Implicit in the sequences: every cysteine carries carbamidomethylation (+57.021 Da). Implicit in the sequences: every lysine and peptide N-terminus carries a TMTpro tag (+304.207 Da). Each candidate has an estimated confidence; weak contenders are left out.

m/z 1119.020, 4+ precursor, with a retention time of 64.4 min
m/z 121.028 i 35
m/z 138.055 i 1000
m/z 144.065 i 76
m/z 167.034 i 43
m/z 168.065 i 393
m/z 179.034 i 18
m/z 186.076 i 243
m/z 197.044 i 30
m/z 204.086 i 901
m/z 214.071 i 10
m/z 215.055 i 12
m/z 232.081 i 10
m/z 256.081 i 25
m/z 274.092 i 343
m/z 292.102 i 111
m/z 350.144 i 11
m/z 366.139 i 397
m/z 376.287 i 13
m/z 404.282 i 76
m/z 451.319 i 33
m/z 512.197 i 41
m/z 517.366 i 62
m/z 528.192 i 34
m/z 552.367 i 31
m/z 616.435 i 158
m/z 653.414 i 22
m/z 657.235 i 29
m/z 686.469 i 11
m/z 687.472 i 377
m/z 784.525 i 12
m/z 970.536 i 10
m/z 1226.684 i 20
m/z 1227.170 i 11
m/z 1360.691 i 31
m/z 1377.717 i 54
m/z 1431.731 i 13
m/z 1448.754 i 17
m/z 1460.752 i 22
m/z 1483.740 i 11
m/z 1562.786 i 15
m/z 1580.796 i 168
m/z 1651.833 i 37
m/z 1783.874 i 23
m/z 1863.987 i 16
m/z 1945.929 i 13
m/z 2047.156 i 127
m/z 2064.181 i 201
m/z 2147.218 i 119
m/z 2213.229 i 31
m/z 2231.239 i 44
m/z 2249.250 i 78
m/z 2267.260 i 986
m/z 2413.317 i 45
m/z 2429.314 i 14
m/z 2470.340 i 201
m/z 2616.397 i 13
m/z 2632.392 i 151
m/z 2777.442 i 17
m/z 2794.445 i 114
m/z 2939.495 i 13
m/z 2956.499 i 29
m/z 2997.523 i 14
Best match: VLVAPPSEEANTTK with an N-glycan of about 2409 Da, composition not settled
Confidence: 90%
Peak annotations: 138.055 ox HexNAc fragment | 2267.260 Y1+ | 204.086 ox HexNAc | 366.139 ox HexHexNAc | 168.065 ox HexNAc-2H2O | 687.472 b4+ | 274.092 ox NeuAc-H2O | 186.076 ox HexNAc-H2O | 2470.340 Y2+ | 2064.181 Y0+ | 616.435 b3+ | 2632.392 Y3+ | 2794.445 Y4+ | 292.102 ox NeuAc | 404.282 b1+ | 144.065 ox HexNAc fragment | 517.366 b2+ | 1377.717 y10+ | 2413.317 Y1+Fuc+ | 512.197 ox HexHexNAcFuc | 528.192 ox Hex2HexNAc | 451.319 y1+ | 1360.691 y10-NH3+ | 552.367 y2+ | 2956.499 Y5+ | 657.235 ox HexHexNAcNeuAc | 653.414 y3+ | 1226.684 b9+ | 1448.754 y11+ | 1431.731 y11-NH3+ | 376.287 a1+ | 2616.397 Y2+Fuc+ | 784.525 b5+

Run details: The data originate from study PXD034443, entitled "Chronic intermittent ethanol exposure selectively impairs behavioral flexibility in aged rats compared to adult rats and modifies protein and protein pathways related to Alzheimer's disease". The material is from Rattus norvegicus. Recorded for this sample: material: hippocampus; time: young adult (8 weeks old at start); tmt mix: ethanol gavage and water gavage rats; fraction: 24. Proteins were subjected to digestion with trypsin. Spectrometer: Q Exactive HF.